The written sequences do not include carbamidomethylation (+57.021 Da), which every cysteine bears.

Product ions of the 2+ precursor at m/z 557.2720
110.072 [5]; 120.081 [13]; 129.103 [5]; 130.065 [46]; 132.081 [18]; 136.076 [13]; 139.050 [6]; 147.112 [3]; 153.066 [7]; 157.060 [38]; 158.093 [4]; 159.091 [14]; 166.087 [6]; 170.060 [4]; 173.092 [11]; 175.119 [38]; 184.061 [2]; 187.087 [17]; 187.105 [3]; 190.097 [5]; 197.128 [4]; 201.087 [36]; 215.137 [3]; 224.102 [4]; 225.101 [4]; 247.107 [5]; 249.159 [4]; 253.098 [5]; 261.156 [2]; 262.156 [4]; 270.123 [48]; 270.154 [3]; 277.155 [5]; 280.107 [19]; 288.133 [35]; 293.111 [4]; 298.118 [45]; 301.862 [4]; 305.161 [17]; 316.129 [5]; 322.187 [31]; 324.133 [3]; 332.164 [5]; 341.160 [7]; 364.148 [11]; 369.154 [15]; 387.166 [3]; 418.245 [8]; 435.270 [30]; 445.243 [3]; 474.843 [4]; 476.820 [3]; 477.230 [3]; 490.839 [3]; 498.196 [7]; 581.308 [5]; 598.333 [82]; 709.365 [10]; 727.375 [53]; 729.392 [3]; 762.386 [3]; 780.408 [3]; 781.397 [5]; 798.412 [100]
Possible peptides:
* EWAEYLFR (99%)
Calculated mass: 1112.5291 Da
Mass error: +0.3 ppm
Intensity explained: 66%
Cleavages seen: 6 of 7
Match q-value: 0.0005
Fragment assignments:
ion	m/z
y1	175.119
y2	322.187
y3	435.270
y4	598.333
y5	727.375
y6	798.412
b2	316.129
b3	387.166
y1-NH3	158.093
y2-NH3	305.161
y3-NH3	418.245
y4-NH3	581.308
y5-H2O	709.365
y6-H2O	780.408
b2-H2O	298.118
b3-H2O	369.154
b4-H2O	498.196
a2	288.133
AE-CO internal	173.092
AE internal	201.087
YL-CO internal	249.159
YL internal	277.155
EY internal	293.111
AEY internal	364.148
AEYL internal	477.230
F immonium	120.081
Y immonium	136.076
W immonium	159.091

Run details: Protein digestion was performed with trypsin. The spectra come from Q Exactive, and fragmentation was by HCD.